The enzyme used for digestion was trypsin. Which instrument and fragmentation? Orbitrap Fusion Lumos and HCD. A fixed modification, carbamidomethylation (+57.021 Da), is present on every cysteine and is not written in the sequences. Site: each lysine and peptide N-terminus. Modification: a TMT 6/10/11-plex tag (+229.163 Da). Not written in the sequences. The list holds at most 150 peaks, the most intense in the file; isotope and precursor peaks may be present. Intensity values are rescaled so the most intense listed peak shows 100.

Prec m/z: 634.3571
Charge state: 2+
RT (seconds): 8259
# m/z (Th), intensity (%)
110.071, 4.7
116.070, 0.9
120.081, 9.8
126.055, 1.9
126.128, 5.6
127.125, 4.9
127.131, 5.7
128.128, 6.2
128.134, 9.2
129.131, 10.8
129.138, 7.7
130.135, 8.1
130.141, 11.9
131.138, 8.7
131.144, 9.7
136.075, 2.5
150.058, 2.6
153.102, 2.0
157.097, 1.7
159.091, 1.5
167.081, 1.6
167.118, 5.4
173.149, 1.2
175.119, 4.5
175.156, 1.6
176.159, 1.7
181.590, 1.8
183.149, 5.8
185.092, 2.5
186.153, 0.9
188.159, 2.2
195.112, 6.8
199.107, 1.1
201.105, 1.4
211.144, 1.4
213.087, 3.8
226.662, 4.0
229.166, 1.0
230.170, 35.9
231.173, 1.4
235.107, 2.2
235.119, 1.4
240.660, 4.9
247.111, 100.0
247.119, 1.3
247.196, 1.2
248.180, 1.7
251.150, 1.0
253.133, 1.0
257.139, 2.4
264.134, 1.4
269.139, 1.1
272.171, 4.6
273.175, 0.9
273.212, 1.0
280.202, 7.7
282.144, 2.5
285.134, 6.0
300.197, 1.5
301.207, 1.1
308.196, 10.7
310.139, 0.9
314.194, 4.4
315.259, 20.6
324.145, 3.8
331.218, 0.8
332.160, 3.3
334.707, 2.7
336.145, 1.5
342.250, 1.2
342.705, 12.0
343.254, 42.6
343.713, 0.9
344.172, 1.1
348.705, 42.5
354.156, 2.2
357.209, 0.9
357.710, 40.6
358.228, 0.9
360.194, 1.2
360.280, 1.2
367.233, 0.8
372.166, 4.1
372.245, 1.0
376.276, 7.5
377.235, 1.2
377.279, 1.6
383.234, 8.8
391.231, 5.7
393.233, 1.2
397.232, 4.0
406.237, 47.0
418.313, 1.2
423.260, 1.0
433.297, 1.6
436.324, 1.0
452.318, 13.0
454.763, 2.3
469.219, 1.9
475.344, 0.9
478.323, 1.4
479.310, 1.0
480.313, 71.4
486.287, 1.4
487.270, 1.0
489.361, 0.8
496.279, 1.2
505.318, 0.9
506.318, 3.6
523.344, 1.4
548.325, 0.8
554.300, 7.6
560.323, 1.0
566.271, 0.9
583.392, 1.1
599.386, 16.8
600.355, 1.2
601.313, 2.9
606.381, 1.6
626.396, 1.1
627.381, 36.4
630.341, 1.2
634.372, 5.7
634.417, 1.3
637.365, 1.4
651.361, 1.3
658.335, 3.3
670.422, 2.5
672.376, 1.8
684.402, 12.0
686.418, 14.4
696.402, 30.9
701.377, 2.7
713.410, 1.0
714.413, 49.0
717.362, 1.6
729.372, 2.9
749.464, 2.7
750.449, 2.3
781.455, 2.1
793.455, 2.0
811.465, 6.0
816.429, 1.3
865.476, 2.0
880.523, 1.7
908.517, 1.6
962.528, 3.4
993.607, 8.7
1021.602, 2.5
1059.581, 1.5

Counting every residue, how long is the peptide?
Peptide length = 9 residues.

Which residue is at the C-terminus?
Methionine (M)

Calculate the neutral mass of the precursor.
The m/z less the proton mass (1.00728), all multiplied by 2, is 1266.700 Da.

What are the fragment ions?
150.058: y1, 247.111: y2, 360.194: y3, 554.300: y5, 343.254: b1, 480.313: b2, 627.381: b3, 714.413: b4, 357.710: b4^2, 811.465: b5, 406.237: b5^2, 908.517: b6, 454.763: b6^2, 1021.602: b7, 696.402: b4-H2O, 348.705: b4-H2O^2, 793.455: b5-H2O, 397.232: b5-H2O^2, 315.259: a1, 452.318: a2, 599.386: a3, 686.418: a4, 880.523: a6, 993.607: a7, 157.097: internal SP-CO, 167.081: internal SP-H2O, 167.118: internal PP-CO, 183.149: internal PL-CO, 185.092: internal SP, 195.112: internal PP, 211.144: internal PL, 235.107: internal FS, 257.139: internal HF-CO, 264.134: internal SPP-H2O, 282.144: internal SPP, 285.134: internal HF, 308.196: internal PPL, 332.160: internal FSP, 354.156: internal HFS-H2O, 372.166: internal HFS, 469.219: internal HFSP, 110.071: H immonium, 120.081: F immonium, 230.170: tag ion, 126.128: reporter, 127.125: reporter, 127.131: reporter, 128.128: reporter, 128.134: reporter, 129.131: reporter, 129.138: reporter, 130.135: reporter, 130.141: reporter, 131.138: reporter, 131.144: reporter, 231.173: tag ion M+1

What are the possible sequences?
1. IHFSPPLPM: very high

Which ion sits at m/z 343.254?
m/z 343.254, ion b1, the first residue (I), charge 1+.